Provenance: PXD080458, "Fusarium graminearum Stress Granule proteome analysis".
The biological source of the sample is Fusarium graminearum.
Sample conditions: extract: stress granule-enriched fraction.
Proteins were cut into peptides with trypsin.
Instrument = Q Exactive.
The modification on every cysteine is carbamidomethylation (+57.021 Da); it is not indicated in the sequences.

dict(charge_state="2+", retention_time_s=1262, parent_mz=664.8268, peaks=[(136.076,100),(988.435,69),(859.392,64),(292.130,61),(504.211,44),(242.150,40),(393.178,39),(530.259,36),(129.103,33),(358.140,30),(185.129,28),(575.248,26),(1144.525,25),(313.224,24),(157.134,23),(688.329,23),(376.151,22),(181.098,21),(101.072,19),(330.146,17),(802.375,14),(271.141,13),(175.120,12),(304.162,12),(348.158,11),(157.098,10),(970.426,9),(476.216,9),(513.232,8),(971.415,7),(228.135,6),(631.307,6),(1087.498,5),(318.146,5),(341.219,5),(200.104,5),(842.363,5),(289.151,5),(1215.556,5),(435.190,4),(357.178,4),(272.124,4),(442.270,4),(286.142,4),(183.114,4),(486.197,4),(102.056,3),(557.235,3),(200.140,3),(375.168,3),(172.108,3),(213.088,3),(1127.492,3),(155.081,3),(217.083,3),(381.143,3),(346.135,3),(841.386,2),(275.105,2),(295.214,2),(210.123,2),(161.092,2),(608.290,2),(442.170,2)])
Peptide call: LAGVEGNGTPEER
P(correct): 0.99
Close rivals: none close
Modifications: none
Calculated mass: 1327.6368 Da
Share of listed intensity explained: 54%
Bonds covered: 11 of 12
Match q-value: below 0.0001
Marked peaks: 102.056 is immonium E | 129.103 is GV-CO internal | 157.098 is GV internal | 157.134 is a2 | 175.120 is y1 | 185.129 is b2 | 228.135 is AGV internal | 242.150 is b3 | 286.142 is GVE internal | 304.162 is y2 | 313.224 is a4 | 341.219 is b4 | 357.178 is AGVE internal | 393.178 is y7-NH3++ | 513.232 is y4-NH3 | 530.259 is y4 | 608.290 is y12++ | 631.307 is y5 | 688.329 is y6 | 802.375 is y7 | 841.386 is y8-H2O | 842.363 is y8-NH3 | 859.392 is y8 | 970.426 is y9-H2O | 971.415 is y9-NH3 | 988.435 is y9 | 1087.498 is y10 | 1127.492 is y11-NH3 | 1144.525 is y11 | 1215.556 is y12